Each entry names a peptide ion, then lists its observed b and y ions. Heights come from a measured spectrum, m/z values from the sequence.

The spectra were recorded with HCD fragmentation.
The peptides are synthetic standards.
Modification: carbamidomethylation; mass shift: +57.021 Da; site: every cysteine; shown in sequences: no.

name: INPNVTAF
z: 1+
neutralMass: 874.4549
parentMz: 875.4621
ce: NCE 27
x: [228.134, 237.123, 437.239, 439.230, 538.298, 639.346, 648.335, 710.383]
intensity: [19, 4, 6, 25, 50, 14, 100, 22]
label: ["b(2)", "y(2)", "y(4)", "b(4)", "b(5)", "b(6)", "y(6)", "b(7)"]

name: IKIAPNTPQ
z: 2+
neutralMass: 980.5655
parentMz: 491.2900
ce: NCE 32
x: [147.076, 242.186, 244.129, 345.177, 355.270, 426.307, 556.273, 627.310, 637.403, 738.451]
intensity: [34, 12, 100, 10, 7, 12, 16, 3, 3, 9]
label: ["y(1)", "b(2)", "y(2)", "y(3)", "b(3)", "b(4)", "y(5)", "y(6)", "b(6)", "b(7)"]

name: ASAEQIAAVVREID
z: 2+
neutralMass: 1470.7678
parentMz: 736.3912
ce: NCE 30
x: [134.045, 159.076, 230.114, 247.129, 359.156, 487.215, 532.273, 548.809, 600.299, 613.330, 631.341, 671.336, 730.409, 742.373, 801.446, 841.441, 872.484, 985.568, 1096.611, 1113.626, 1225.654, 1242.669, 1313.706]
intensity: [2, 6, 4, 3, 19, 22, 20, 6, 15, 5, 28, 7, 27, 5, 43, 3, 100, 36, 6, 18, 7, 4, 2]
label: ["y(1)", "b(2)", "b(3)", "y(2)", "b(4)", "b(5)", "y(4)", "b(11)^2", "b(6)", "b(12)^2", "y(5)", "b(7)", "y(6)", "b(8)", "y(7)", "b(9)", "y(8)", "y(9)", "b(11)", "y(10)", "b(12)", "y(11)", "y(12)"]

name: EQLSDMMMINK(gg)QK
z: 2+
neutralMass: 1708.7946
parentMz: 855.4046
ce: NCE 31
x: [147.113, 258.108, 275.171, 371.193, 517.309, 573.251, 631.352, 726.854, 744.436, 835.332, 875.477, 1006.517, 1137.558, 1252.585, 1339.617, 1452.701]
intensity: [10, 100, 14, 21, 35, 9, 88, 6, 61, 9, 84, 75, 46, 50, 76, 29]
label: ["y(1)", "b(2)", "y(2)", "b(3)", "y(3)", "b(5)", "y(4)", "y(11)^2", "y(5)", "b(7)", "y(6)", "y(7)", "y(8)", "y(9)", "y(10)", "y(11)"]

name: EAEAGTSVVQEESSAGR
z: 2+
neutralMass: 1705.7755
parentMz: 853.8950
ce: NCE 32
x: [175.119, 201.087, 232.140, 303.178, 330.130, 390.210, 401.167, 458.188, 477.242, 481.731, 559.236, 606.284, 646.268, 735.327, 745.336, 863.385, 962.454, 1061.522, 1148.554, 1249.602, 1306.623, 1377.661, 1506.703]
intensity: [5, 34, 8, 7, 20, 9, 3, 3, 22, 1, 4, 21, 2, 32, 4, 60, 100, 32, 56, 24, 50, 22, 4]
label: ["y(1)", "b(2)", "y(2)", "y(3)", "b(3)", "y(4)", "b(4)", "b(5)", "y(5)", "y(9)^2", "b(6)", "y(6)", "b(7)", "y(7)", "b(8)", "y(8)", "y(9)", "y(10)", "y(11)", "y(12)", "y(13)", "y(14)", "y(15)"]

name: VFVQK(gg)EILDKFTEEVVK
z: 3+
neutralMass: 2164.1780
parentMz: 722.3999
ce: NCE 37
x: [147.113, 173.128, 246.181, 247.144, 345.250, 474.292, 603.335, 704.383, 845.452, 846.464, 851.451, 958.536, 960.509, 979.546, 1033.562, 1094.573, 1207.657, 1320.741, 1449.784]
intensity: [56, 7, 44, 100, 12, 15, 9, 23, 6, 19, 32, 6, 19, 18, 9, 22, 16, 9, 10]
label: ["y(1)", "y(3)^2", "y(2)", "b(2)", "y(3)", "y(4)", "y(5)", "y(6)", "b(6)", "y(13)^2", "y(7)", "b(7)", "b(15)^2", "y(8)", "y(16)^2", "y(9)", "y(10)", "y(11)", "y(12)"]

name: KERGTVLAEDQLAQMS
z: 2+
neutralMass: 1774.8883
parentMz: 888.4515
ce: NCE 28
x: [237.090, 365.149, 550.291, 614.320, 670.862, 671.383, 706.381, 770.410, 784.468, 835.930, 855.505, 984.547, 1099.574, 1227.633, 1340.717, 1411.754]
intensity: [14, 14, 7, 50, 43, 29, 64, 100, 21, 79, 14, 14, 21, 21, 14, 14]
label: ["y(2)", "y(3)", "b(10)^2", "b(11)^2", "b(12)^2", "b(6)", "b(13)^2", "b(14)^2", "b(7)", "b(15)^2", "b(8)", "b(9)", "b(10)", "b(11)", "b(12)", "b(13)"]

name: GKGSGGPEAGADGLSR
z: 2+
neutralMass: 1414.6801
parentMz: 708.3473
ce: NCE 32
x: [175.119, 186.124, 243.145, 262.151, 330.177, 387.199, 432.257, 444.220, 486.741, 547.283, 615.789, 618.321, 670.315, 675.342, 679.837, 741.353, 746.379, 875.422, 972.474, 984.438, 1029.496, 1086.517, 1173.549, 1230.571, 1241.576]
intensity: [13, 42, 14, 8, 15, 10, 80, 25, 16, 7, 13, 6, 10, 69, 22, 16, 46, 10, 78, 28, 42, 61, 37, 100, 7]
label: ["y(1)", "b(2)", "b(3)", "y(2)", "b(4)", "b(5)", "y(4)", "b(6)", "y(10)^2", "y(5)", "y(14)^2", "y(6)", "b(8)", "y(7)", "y(15)^2", "b(9)", "y(8)", "y(9)", "y(10)", "b(12)", "y(11)", "y(12)", "y(13)", "y(14)", "b(15)"]

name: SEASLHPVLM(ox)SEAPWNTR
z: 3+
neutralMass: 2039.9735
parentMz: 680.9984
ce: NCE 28
x: [175.119, 217.082, 276.167, 288.119, 337.174, 372.693, 390.210, 467.753, 541.271, 576.289, 584.787, 610.790, 625.294, 649.308, 673.342, 684.827, 708.851, 744.379, 777.380, 821.415, 833.922, 873.421, 877.438, 912.957, 934.499, 960.453, 1081.535, 1107.489, 1168.567, 1220.573, 1297.609, 1368.646, 1416.694]
intensity: [1, 33, 2, 10, 42, 8, 7, 5, 13, 11, 7, 1, 9, 6, 100, 4, 7, 42, 4, 11, 1, 7, 10, 46, 22, 24, 15, 3, 3, 1, 5, 10, 8]
label: ["y(1)", "b(2)", "y(2)", "b(3)", "y(5)^2", "y(6)^2", "y(3)", "b(9)^2", "b(10)^2", "y(4)", "b(11)^2", "y(10)^2", "b(6)", "b(12)^2", "y(5)", "b(13)^2", "y(12)^2", "y(6)", "y(13)^2", "b(8)", "y(14)^2", "y(7)", "y(15)^2", "y(16)^2", "b(9)", "y(8)", "b(10)", "y(9)", "b(11)", "y(10)", "b(12)", "b(13)", "y(12)"]